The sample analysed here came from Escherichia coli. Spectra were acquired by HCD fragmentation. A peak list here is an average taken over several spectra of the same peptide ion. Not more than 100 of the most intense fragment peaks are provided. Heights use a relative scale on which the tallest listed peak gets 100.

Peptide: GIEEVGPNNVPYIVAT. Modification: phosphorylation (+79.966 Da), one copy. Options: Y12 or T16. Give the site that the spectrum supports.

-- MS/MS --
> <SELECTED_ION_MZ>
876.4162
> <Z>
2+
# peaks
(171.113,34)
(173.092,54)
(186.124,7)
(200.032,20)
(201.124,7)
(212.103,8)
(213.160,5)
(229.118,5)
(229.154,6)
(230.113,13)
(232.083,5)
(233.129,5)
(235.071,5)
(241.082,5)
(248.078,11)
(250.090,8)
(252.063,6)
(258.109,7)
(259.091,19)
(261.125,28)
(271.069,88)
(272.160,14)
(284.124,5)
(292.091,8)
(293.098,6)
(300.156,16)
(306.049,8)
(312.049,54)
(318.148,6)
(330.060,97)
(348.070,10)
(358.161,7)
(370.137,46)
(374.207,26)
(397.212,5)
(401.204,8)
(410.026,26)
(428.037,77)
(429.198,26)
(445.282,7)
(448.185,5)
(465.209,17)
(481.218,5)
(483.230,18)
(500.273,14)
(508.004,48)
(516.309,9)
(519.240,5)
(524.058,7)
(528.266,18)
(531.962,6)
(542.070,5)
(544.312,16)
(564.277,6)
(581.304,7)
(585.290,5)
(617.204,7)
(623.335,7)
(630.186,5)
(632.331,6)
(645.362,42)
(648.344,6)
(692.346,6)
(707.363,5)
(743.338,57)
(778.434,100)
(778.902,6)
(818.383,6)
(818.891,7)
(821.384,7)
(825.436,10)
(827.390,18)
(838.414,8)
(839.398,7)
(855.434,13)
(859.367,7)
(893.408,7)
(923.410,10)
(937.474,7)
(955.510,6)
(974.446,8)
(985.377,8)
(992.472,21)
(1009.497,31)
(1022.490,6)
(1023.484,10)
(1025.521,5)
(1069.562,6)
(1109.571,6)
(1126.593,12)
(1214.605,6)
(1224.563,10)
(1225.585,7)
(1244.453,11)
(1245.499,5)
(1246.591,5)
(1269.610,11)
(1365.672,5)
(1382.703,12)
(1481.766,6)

GIEEVGPNNVPYIVAT(ph), with T16 as the site. The signal assigned to y1 at 200.032, y2 at 271.069 and y3 at 370.137 is compatible with T16 and not with Y12.

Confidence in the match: 99%
Fragment annotation: [(171.113, "b2"), (173.092, "y2-98"), (200.032, "y1"), (271.069, "y2"), (272.160, "a3"), (300.156, "b3"), (358.161, "EEV internal"), (370.137, "y3"), (374.207, "PYI internal"), (401.204, "a4"), (429.198, "b4"), (465.209, "y4-18"), (500.273, "a5"), (528.266, "b5"), (544.312, "PYIVA internal"), (585.290, "b6"), (645.362, "y6-98"), (743.338, "y6"), (893.408, "b9-17"), (992.472, "b10-17"), (1009.497, "b10"), (1069.562, "y10-98"), (1126.593, "y11-98"), (1224.563, "y11"), (1225.585, "y11 13C"), (1269.610, "b12"), (1365.672, "b13-17"), (1382.703, "b13"), (1481.766, "b14")]